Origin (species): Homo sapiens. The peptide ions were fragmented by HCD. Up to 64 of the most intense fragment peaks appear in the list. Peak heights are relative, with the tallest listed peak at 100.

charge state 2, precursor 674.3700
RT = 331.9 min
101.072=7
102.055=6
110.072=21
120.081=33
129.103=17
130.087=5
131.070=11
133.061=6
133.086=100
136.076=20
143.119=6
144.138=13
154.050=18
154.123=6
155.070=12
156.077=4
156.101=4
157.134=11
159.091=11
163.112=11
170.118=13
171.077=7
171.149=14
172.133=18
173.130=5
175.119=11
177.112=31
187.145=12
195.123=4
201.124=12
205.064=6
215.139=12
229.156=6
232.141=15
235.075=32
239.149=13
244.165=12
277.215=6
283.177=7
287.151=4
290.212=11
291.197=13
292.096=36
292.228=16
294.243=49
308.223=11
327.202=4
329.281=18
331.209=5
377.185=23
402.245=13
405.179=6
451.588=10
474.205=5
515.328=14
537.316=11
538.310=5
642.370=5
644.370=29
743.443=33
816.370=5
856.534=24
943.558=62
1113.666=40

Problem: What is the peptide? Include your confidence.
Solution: {"SM(ox)GLSLVELAVGR": "99%"}

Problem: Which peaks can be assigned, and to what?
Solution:
imm E 102.055
b2-CH4SO 171.077
y1 175.119
y2 232.141
b2 235.075
b3 292.096
y3 331.209
a4 377.185
y4 402.245
b4 405.179
b5-H2O 474.205
y5 515.328
precursor-CH4SO 2+ 642.370
y6 644.370
y7 743.443
y8 856.534
y9 943.558
y11 1113.666

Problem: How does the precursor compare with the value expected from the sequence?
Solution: The error is +2.0 ppm, given a calculated m/z of 674.3687.

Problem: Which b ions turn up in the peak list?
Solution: b2, b3 and b4.

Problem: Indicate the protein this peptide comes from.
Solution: Dual specificity mitogen-activated protein kinase kinase 2 (MAP2K2, P36507), residues 252 to 264.

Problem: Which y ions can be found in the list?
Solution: y1, y2, y3, y4, y5, y6, y7, y8, y9 and y11.